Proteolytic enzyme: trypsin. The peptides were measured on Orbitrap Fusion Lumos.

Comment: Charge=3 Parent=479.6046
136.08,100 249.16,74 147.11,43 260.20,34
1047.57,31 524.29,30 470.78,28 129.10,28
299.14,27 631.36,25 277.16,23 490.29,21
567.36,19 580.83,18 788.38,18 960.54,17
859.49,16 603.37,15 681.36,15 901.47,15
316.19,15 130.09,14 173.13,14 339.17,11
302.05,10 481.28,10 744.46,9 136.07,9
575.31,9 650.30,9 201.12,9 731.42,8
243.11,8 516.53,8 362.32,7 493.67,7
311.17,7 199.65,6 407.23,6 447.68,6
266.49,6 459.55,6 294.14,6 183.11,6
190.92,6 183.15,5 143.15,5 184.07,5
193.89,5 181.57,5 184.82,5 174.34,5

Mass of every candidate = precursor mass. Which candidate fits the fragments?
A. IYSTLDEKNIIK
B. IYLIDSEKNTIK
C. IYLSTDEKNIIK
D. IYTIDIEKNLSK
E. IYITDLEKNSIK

The answer is C. How many b and y ions match? 6 for A, 7 for B, 9 for C, 3 for D and 6 for E.

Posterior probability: 0.99
Assignments: y1-18 at 129.10, y1-17 at 130.09, immonium Y at 136.08, y1 at 147.11, int LS-28 at 173.13, int LS-18 at 183.11, int LS at 201.12, a2 at 249.16, y2 at 260.20, b2 at 277.16, y9^2 at 524.29, y10^2 at 580.83, y6 at 744.46, y7 at 859.49, y8 at 960.54, y9 at 1047.57